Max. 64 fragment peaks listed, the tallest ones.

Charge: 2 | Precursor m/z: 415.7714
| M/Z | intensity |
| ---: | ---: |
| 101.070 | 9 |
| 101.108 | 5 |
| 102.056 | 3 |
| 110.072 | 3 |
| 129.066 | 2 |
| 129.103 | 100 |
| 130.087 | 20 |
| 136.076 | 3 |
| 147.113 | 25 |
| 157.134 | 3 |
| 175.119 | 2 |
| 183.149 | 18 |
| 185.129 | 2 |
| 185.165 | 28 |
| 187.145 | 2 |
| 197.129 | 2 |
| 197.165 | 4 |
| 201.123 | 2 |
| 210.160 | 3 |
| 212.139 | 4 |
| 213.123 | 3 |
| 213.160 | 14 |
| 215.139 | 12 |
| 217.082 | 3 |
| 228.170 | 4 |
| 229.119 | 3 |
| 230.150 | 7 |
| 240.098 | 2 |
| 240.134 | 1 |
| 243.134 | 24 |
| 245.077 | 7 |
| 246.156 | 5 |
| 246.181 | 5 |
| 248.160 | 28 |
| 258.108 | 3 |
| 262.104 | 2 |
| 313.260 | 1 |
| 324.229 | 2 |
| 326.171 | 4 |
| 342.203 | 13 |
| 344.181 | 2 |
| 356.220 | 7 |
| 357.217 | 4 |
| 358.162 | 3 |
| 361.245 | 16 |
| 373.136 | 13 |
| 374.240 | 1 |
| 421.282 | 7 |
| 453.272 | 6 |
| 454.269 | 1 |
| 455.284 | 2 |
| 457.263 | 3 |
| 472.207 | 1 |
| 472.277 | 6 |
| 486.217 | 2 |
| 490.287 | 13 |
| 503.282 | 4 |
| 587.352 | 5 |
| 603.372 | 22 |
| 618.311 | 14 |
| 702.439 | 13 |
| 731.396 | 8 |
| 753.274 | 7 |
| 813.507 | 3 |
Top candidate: KVIELTK
Assignment confidence: 95%
Competing matches: KVLEITK - 5%
Leucine and isoleucine cannot be told apart here.
Mods: none
Elemental formula: C38H71N9O11
Monoisotopic mass: 829.5273 Da
Mass error: +1.1 ppm
Matched intensity: 56%
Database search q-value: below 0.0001
Observed mass: 829.528 Da
Ion assignments (first sequence): y1 at 147.113, y2 at 248.160, y3 at 361.245, y4 at 490.287, y5 at 603.372, y6 at 702.439, b2 at 228.170, y1-H2O at 129.103, y1-NH3 at 130.087, y2-H2O at 230.150, y4-H2O at 472.277, b2-H2O at 210.160, b3-NH3 at 324.229, b4-NH3 at 453.272, a1 at 101.108, a3 at 313.260, int. ELT-H2O at 326.171, int. VIE at 342.203, int. ELT at 344.181, int. IEL at 356.220, int. VIEL at 455.284, int. IELT at 457.263, E immonium at 102.056
Probable co-eluting peptide: VLDEQVK [z=2] - b2 at 213.160, y2 at 246.181, y3 at 374.240, y4 at 503.282, y5 at 618.311, y6 at 731.396

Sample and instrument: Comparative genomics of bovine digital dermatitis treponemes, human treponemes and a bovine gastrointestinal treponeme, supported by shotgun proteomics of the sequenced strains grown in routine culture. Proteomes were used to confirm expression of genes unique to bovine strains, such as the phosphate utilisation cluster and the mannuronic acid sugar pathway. Sample details: material: cell pellet. The enzyme used for digestion was trypsin. Acquisition was done on Q Exactive.